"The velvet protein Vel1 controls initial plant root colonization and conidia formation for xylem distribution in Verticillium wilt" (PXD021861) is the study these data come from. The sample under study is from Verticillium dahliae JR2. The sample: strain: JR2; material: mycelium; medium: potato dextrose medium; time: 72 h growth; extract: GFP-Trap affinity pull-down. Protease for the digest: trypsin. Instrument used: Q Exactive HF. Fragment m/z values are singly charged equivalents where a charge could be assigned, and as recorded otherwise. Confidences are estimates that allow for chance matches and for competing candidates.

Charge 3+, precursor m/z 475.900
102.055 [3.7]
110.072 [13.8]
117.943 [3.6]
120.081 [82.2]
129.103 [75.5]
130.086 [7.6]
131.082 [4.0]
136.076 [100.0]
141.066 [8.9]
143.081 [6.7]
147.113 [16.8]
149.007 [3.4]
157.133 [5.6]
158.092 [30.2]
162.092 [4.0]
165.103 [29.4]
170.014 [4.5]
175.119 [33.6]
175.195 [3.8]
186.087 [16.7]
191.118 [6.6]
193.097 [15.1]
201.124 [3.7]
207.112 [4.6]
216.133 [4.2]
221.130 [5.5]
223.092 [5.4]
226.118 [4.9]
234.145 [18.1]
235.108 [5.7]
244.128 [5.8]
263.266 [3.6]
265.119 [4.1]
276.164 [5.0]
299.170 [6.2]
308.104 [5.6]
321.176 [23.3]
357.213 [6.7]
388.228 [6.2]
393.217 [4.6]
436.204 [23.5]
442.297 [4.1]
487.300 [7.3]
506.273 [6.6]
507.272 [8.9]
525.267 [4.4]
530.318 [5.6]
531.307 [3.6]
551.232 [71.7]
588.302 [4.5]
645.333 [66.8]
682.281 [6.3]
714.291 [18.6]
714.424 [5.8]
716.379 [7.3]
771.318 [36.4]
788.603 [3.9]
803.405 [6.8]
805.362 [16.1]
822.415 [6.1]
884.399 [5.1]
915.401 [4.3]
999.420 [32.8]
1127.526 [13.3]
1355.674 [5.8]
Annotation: [(129.103, "y1-H2O+"), (130.086, "y1-NH3+"), (136.076, "Y immonium"), (147.113, "y1+"), (158.092, "a2+"), (186.087, "b2+"), (216.133, "y2-H2O+"), (234.145, "y2+"), (244.128, "internal-KD"), (299.170, "b3+"), (321.176, "y3+"), (357.213, "internal-IKD"), (436.204, "y4+"), (525.267, "b5-NH3+"), (551.232, "y5+"), (714.291, "y6+"), (771.318, "y7+"), (884.399, "y8+"), (999.420, "y9+"), (1127.526, "y10+")]
Leading candidate: NAIKDIGYDDSSK
ID confidence: near certain, 99%
Monoisotopic mass: 1424.6783 Da
Intensity explained: 53%
Bonds covered: 11 of 12
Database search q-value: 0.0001
Measured neutral mass: 1424.678 Da